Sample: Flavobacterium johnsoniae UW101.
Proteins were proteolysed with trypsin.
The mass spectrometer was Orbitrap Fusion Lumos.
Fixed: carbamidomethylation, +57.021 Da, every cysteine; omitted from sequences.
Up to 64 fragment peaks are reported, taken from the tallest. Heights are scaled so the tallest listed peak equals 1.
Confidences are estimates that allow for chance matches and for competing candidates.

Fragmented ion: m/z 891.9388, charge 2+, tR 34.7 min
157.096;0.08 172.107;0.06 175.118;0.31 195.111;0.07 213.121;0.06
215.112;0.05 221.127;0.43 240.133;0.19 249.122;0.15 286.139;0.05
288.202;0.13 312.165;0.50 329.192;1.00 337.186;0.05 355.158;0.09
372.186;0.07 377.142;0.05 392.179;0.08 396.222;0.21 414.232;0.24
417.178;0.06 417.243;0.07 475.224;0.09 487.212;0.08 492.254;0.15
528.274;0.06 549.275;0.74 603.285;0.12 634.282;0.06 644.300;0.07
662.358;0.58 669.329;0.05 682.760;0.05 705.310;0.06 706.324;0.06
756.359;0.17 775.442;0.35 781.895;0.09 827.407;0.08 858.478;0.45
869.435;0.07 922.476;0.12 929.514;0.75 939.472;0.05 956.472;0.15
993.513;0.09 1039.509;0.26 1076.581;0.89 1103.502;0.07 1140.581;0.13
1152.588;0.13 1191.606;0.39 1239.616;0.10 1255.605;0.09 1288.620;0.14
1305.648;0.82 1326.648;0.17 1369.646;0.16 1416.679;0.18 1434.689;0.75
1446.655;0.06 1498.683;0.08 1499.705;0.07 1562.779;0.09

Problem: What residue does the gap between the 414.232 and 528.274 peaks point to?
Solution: They sit 114.042 apart, and that matches asparagine (N) (residue mass 114.043).

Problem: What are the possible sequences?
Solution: GVKENDFAM(ox)ILGYPGR [0.99]

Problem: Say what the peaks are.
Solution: y1 +R (175.12), y3 +PG (329.19), y4 +Y (492.25), y5 +G (549.28), y6 +L (662.36), y7 +I (775.44), y8 +M(ox) (922.48), y9 +A (993.51), y10 +F (1140.58), y11 +D (1255.61), y12 +N (1369.65), y13 +E (1498.68), b2 +GV (157.10), b4 +KE (414.23), b5 +N (528.27), y2-NH3 (215.11), y3-NH3 (312.17), y4-NH3 (475.22), y8-CH4SO (858.48), y9-CH4SO (929.51), y10-CH4SO (1076.58), y11-CH4SO (1191.61), y12-CH4SO (1305.65), y13-CH4SO (1434.69), y14-CH4SO (1562.78), b4-H2O (396.22), b10-H2O (1103.50), internal KEN (372.19), internal NDF (377.14), internal KEND (487.21)

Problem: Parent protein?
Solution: Dipeptidyl-peptidase (Fjoh_0416, A5FMW8), residues 256 to 271.